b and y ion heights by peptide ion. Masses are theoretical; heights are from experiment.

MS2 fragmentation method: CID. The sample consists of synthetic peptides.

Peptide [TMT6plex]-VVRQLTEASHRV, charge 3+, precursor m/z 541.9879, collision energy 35
292.708 23 b3++
329.239 8 b1
356.737 15 b4++
400.206 8 y7++
413.279 8 b5++
428.307 15 b2
456.749 23 y8++
463.803 31 b6++
498.278 23 y4
520.778 100 y9++
528.324 62 b7++
563.843 8 b8++
569.315 38 y5
584.408 8 b3
598.828 15 y10++
607.359 15 b9++
648.363 15 y11++
675.888 31 b10++
698.358 31 y6
799.406 15 y7

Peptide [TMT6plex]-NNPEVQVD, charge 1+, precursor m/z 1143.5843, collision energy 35
344.213 5 b1
458.256 22 b2
555.309 2 b3
684.351 54 b4
686.336 6 y6
783.420 54 b5
800.378 7 y7
911.478 100 b6
1010.547 75 b7

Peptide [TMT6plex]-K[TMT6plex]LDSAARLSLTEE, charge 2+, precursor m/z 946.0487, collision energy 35
522.826 2 b6++
578.267 1 y5
587.428 15 b1
600.877 11 b7++
657.419 5 b8++
691.351 2 y6
700.512 13 b2
757.477 10 b10++
808.001 8 b11++
815.539 100 b3
847.452 4 y7
872.522 72 b12++
902.571 5 b4
918.489 3 y8
973.608 2 b5
989.526 3 y9
1044.645 4 b6
1076.558 89 y10
1191.585 7 y11
1200.746 1 b7
1304.669 12 y12

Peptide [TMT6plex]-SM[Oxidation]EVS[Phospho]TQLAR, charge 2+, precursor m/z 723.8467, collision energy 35
246.156 2 y2
359.240 2 y3
487.299 3 y4
588.346 13 y5
593.280 4 b3
692.349 100 b4
755.345 2 y6
854.413 3 y7
1088.453 2 b7
1201.537 4 b8
1272.574 3 b9

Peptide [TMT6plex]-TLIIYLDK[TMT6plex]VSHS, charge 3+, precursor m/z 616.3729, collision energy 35
243.109 8 y2
330.141 9 y3
331.218 3 b1
393.737 8 y5++
429.209 5 y4
444.302 4 b2
451.251 4 y6++
507.793 6 y7++
557.386 14 b3
589.324 13 y8++
645.866 1 y9++
670.470 22 b4
709.955 55 b8++
759.489 88 b9++
786.467 3 y5
803.005 100 b10++
833.533 14 b5
901.494 7 y6
946.617 3 b6
1014.578 2 y7
1061.644 10 b7
1177.641 1 y8

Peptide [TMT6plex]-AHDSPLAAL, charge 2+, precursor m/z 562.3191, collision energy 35
369.193 2 b5++
412.219 7 y8++
425.735 24 b6++
438.266 1 b2
461.253 85 b7++
484.313 8 y5
496.772 100 b8++
553.293 16 b3
571.345 1 y6
640.325 11 b4
850.462 4 b6
921.499 2 b7

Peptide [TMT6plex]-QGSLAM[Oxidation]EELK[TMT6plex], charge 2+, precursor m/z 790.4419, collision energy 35
358.229 31 b1
376.276 100 y1
415.250 13 b2
447.744 4 y5++
489.360 91 y2
502.282 31 b3
539.804 2 y7++
583.320 3 y8++
611.831 5 y9++
615.366 61 b4
618.402 63 y3
686.403 69 b5
747.445 40 y4
833.439 16 b6
894.480 27 y5
962.481 35 b7
965.518 41 y6
1078.602 16 y7
1091.524 53 b8
1165.634 9 y8
1204.608 52 b9
1222.655 46 y9

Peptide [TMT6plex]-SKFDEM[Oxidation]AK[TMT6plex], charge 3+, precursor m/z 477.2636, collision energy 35
224.160 2 y2++
296.686 3 b3++
297.678 9 y3++
317.202 4 b1
354.200 48 b4++
362.199 6 y4++
376.276 66 y1
418.721 15 b5++
445.297 14 b2
447.313 100 y2
492.239 4 b6++
493.247 1 y6++
527.757 4 b7++
557.294 3 y7++
592.366 8 b3
594.348 22 y3
707.393 33 b4
723.391 9 y4
836.435 7 b5
838.418 2 y5

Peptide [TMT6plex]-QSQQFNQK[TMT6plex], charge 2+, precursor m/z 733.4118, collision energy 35
358.229 34 b1
376.276 25 y1
445.261 10 b2
504.334 28 y2
573.319 25 b3
618.377 40 y3
701.378 100 b4
765.446 29 y4
848.446 18 b5
893.504 23 y5
962.489 22 b6
1021.563 19 y6
1090.548 12 b7
1108.595 79 y7

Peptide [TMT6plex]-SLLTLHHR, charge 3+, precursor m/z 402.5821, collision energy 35
156.593 2 y2++
175.119 34 y1
225.122 43 y3++
281.664 17 y4++
312.178 53 y2
317.202 8 b1
332.188 13 y5++
388.730 5 y6++
430.286 30 b2
447.784 25 b6++
449.237 100 y3
516.314 36 b7++
543.370 37 b3
562.321 25 y4
644.418 46 b4
663.369 14 y5
757.502 28 b5
894.561 10 b6

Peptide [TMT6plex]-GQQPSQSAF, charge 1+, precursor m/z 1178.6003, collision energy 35
415.250 19 b2
543.309 100 b3
636.299 12 y6
640.362 5 b4
727.394 19 b5
764.357 3 y7
855.452 75 b6
892.416 1 y8
942.484 77 b7
1013.521 95 b8

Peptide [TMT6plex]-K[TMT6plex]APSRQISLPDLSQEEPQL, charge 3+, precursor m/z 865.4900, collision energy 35
357.213 8 y3
620.401 2 b7++
663.917 4 b8++
720.459 15 b9++
743.357 1 y6
826.498 17 b11++
830.389 1 y7
883.040 7 b12++
926.556 5 b13++
990.586 7 b14++
1055.107 16 b15++
1119.628 100 b16++
1155.553 3 y10